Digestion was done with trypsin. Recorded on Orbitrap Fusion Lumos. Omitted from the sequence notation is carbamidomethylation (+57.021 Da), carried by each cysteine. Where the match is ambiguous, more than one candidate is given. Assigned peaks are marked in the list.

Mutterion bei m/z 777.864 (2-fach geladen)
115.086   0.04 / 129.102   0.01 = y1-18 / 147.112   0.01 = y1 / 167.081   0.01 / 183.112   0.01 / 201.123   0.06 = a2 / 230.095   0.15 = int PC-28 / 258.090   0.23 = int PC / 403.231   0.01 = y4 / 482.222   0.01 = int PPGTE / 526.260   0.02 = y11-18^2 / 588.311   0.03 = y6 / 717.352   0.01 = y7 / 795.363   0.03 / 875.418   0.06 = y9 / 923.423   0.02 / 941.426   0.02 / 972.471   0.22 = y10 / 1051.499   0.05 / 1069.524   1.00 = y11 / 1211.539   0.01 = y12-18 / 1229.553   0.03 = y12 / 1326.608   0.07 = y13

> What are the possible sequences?
EVPCPPGTEGQGAQK - 0.99

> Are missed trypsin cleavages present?
None were missed.

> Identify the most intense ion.
The ion observed at m/z 1069.524 is y11. It represents the last 11 residues (PPGTEGQGAQK), charge 1+.

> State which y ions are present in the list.
y1, y4, y6, y7, y9, y10, y11, y12 and y13.